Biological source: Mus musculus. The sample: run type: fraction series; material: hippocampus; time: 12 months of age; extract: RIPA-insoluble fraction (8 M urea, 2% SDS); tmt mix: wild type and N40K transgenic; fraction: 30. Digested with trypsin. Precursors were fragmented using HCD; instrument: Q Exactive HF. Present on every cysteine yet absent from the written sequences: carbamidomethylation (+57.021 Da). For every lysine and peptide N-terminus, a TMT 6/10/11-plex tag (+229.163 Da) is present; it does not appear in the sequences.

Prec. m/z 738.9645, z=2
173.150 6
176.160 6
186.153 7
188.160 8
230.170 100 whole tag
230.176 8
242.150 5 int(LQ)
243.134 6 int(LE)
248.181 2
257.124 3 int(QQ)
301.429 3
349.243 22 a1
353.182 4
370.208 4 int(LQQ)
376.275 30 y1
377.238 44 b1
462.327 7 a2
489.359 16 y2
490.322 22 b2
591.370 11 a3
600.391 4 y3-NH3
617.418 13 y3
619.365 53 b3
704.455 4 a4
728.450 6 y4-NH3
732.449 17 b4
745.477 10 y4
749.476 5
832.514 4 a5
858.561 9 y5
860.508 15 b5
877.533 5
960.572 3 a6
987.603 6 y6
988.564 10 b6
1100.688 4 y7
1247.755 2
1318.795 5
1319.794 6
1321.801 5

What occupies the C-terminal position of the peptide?
K, lysine.

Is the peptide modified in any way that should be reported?
None.

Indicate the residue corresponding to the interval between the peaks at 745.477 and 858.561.
For a gap of 113.084, the match is leucine or isoleucine (L/I), with residue mass 113.084.

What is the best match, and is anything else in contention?
FLELQQLK
ID confidence: 99%
Competing matches: n/a

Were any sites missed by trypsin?
No, none.

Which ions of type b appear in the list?
b1, b2, b3, b4, b5 and b6.

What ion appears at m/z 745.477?
At m/z 745.477 the ion is y4, which denotes the last 4 residues (QQLK), charge 1+.